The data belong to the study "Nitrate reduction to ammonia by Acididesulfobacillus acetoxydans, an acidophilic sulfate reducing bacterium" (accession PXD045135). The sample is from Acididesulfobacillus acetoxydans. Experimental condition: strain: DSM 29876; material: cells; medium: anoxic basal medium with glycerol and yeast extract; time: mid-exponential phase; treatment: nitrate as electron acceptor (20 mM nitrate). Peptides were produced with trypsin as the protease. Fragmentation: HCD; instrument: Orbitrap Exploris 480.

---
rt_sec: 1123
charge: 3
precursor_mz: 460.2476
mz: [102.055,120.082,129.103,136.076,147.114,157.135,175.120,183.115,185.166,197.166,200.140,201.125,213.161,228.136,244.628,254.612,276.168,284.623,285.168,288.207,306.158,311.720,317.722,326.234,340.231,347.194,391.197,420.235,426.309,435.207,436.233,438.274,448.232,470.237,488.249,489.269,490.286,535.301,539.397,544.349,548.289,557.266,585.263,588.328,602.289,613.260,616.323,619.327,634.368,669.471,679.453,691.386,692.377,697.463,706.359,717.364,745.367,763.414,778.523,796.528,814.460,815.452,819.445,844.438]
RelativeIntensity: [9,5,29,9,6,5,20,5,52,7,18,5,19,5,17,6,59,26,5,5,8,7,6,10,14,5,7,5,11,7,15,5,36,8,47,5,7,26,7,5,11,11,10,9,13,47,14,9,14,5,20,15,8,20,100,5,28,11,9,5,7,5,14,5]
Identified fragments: immonium E = 102.055, immonium F = 120.082, immonium Y = 136.076, y1 = 175.120, b2 = 285.168, a3 = 420.235, y3 = 436.233, b3 = 448.232, y4 = 535.301, a5 = 588.328, b5 = 616.323, y5 = 634.368, b6 = 745.367, y6 = 763.414, b7 = 844.438
Top candidate: RQYPAEVVNFR [99%]
Modifications: none
Molecular formula: C62H95N19O17
Mass error: +4.1 ppm
Intensity explained: 22%
Source protein: ATP-grasp 4 super protein (DEACI_2861, A0A8S0X6B1)
Organism: Acididesulfobacillus acetoxydans
Another precursor seems to contribute: VLSAIEMR, charge 2, m/z 459.76; its peaks: b2 = 213.161, y2 = 306.158, y3 = 435.207, y4 = 548.289, y5 = 619.327, y6 = 706.359, y7 = 819.445